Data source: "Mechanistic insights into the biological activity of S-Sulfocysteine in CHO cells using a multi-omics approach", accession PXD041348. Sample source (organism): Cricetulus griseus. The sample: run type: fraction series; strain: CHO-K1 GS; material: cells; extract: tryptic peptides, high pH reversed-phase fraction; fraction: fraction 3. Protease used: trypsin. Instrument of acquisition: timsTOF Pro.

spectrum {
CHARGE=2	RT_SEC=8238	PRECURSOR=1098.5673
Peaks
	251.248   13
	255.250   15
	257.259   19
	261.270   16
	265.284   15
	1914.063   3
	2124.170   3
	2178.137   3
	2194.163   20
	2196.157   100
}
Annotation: {"prec": 2196.157}
Best hit: [TMTpro]-ASELNPDSMYSVFK[TMTpro] (0.60); other (0.40)
Neutral mass: 2195.120 Da